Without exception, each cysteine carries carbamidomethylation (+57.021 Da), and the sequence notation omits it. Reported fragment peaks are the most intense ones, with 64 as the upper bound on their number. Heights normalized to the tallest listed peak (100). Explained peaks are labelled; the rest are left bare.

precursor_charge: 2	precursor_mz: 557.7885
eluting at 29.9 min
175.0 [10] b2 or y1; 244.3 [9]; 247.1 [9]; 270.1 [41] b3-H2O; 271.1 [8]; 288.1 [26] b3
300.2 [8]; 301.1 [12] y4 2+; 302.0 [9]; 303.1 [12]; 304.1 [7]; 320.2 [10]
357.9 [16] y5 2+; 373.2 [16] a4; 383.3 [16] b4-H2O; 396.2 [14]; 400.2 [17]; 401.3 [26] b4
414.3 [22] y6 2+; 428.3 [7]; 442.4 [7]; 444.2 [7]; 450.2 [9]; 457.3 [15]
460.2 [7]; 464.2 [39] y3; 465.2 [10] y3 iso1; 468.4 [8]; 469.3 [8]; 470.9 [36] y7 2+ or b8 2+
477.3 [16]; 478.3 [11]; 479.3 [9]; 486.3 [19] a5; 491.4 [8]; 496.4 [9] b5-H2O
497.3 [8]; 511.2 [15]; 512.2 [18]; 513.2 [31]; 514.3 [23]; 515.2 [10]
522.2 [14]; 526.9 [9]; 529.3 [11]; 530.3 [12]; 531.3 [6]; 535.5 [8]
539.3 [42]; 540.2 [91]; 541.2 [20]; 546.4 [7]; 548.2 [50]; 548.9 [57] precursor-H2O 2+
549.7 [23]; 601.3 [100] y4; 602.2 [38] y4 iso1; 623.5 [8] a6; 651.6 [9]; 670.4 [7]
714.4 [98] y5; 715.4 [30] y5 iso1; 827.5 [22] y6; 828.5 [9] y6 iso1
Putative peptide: SSLILHCER
Confidence: high, 99%
Chemical formula: C46H79N15O15S
Calculated mass: 1113.5601 Da
Precursor mass error: +2.1 ppm
Cleavages seen: 4 of 8
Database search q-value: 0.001
Protein match: Sema domain-containing protein (GIV87, Q5GAC9)
Protein positions: 502-510
Neutral mass: 1113.562 Da
Cleavage: one end was not made by the enzyme

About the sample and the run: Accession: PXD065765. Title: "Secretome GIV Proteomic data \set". Species sampled: Grouper iridovirus. Recorded for this sample: strain: grouper kidney (GK) cell line; material: culture supernatant (secretome); treatment: Grouper iridovirus infection; dose: MOI 0.1; time: 24 hours post infection; extract: 0.1 µm filtered, 3 kDa concentrated supernatant proteins. Proteins were cut into peptides with trypsin. MS instrument: LTQ Orbitrap Velos | fragmentation: CID. The fragment scans are low resolution (about ±0.5 m/z).